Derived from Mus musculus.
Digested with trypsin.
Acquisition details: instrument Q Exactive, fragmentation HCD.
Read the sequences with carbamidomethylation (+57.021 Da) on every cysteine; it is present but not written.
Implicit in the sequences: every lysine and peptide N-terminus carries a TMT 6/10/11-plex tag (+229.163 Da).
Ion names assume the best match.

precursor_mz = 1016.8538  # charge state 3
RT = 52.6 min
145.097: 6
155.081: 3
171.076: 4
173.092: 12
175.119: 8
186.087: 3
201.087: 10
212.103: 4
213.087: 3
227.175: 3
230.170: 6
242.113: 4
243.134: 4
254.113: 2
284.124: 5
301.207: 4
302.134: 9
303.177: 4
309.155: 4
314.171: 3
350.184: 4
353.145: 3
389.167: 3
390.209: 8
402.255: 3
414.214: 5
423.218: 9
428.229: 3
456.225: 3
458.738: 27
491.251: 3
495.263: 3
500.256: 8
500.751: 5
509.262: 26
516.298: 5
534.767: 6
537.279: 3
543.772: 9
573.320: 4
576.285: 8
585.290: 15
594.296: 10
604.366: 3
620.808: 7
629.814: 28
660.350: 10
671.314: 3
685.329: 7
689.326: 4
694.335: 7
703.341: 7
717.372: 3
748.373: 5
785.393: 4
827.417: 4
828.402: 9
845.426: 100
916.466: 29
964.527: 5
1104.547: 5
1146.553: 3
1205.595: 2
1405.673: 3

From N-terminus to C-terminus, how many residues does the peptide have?
Residue count: 28.

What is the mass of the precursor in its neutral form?
That works out to 3047.540 Da: (m/z − 1.00728) × 3.

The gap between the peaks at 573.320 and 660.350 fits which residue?
Delta = 87.030; match: serine (S) (residue mass 87.032).

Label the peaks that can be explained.
845.43 -> b7+, 916.47 -> b8+, 458.74 -> y8++, 509.26 -> y9++, 173.09 -> int(AT), 660.35 -> b5+, 201.09 -> int(AE), 828.40 -> b7-NH3+, 423.22 -> y7++, 302.13 -> int(TAE), 175.12 -> y1+, 390.21 -> y3+, 500.26 -> y9-H2O++, 145.10 -> int(AT-CO), 230.17 -> cleaved tag, 284.12 -> int(TAE-H2O), 516.30 -> b3+, 414.21 -> y7-H2O++, 1104.55 -> b10+, 500.75 -> y9-NH3++, 748.37 -> y6+, 827.42 -> b7-H2O+, 303.18 -> y2+, 212.10 -> int(PN), 243.13 -> int(EL), 301.21 -> b1+, 573.32 -> b4+, 309.16 -> int(PPN), 1405.67 -> b13+, 717.37 -> b6+, 155.08 -> int(AT-H2O), 389.17 -> int(STAE), 314.17 -> int(AEL), 227.18 -> int(LL), 456.23 -> int(PPNF), 671.31 -> int(PPNFSQ), 186.09 -> int(GQ), 537.28 -> y4+, 402.26 -> b2+, 1146.55 -> y10+, 1205.60 -> b11+

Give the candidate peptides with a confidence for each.
ATNGSGQATSTAELLVTAETAPPNFSQR [high, 99%]

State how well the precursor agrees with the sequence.
By calculation the m/z is 1016.8527, which means an error of +1.1 ppm.

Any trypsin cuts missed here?
No, none.